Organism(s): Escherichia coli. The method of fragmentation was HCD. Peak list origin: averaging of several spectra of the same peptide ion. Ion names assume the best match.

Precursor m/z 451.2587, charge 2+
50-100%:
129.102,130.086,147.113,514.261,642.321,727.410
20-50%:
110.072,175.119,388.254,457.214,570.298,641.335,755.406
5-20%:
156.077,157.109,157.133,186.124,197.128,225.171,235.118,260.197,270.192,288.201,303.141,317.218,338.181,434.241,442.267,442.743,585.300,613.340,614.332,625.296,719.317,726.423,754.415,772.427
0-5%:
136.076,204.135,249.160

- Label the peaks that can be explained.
  y1+: 147.113
y2+: 260.197
y3+: 317.218
y4+: 388.254
b2+: 270.192
b4+: 514.261
b5+: 585.300
b6+: 642.321
b7+: 755.406
y1-H2O+: 129.102
y1-NH3+: 130.086
b6-NH3+: 625.296
a6+: 614.332
a7+: 727.410
precursor-NH3++: 442.743

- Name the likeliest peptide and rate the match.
  RLEDAGIK
ID confidence: 0.99

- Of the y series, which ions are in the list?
  y1, y2, y3 and y4.